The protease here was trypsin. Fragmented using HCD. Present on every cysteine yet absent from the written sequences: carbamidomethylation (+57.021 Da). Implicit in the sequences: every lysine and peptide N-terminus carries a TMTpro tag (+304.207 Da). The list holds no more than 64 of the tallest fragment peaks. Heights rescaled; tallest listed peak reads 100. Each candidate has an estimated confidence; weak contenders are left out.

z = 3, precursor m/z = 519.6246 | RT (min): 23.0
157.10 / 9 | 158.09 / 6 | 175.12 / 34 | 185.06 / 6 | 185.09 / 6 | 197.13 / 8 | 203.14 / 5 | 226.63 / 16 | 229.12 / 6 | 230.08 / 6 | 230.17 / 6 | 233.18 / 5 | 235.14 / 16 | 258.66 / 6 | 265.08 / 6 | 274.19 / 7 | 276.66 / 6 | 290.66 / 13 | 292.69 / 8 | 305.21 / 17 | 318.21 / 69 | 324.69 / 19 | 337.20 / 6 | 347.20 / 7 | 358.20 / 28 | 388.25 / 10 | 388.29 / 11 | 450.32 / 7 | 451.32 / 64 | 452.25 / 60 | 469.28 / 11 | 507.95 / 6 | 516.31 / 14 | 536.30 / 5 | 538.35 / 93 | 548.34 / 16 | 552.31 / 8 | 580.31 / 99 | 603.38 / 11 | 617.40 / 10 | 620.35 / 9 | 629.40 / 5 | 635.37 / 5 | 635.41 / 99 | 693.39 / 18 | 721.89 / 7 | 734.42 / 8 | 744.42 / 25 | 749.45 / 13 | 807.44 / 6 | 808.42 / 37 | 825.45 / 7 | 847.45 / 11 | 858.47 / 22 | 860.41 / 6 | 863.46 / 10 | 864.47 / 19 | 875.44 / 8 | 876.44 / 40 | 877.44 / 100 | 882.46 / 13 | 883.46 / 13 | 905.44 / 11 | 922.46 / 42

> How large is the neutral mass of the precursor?
Applying (m/z − 1.00728) × 3 yields 1555.852 Da.

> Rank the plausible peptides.
* M(+15.99)QLDNPSK [very high]

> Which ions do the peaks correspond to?
internal PS-CO = 157.10, internal PS = 185.09, internal LD = 229.12, internal DN = 230.08, tag ion = 305.21, y3++ = 318.21, y1+ = 451.32, b1+ = 452.25, b2-CH4SO+ = 516.31, y2+ = 538.35, a2+ = 552.31, b2+ = 580.31, y3-H2O+ = 617.40, b3-CH4SO+ = 629.40, y3+ = 635.41, b3+ = 693.39, b4-CH4SO+ = 744.42, y4+ = 749.45, b4+ = 808.42, y5-NH3+ = 847.45, b5-CH4SO+ = 858.47, y5+ = 864.47, b5-NH3+ = 905.44, b5+ = 922.46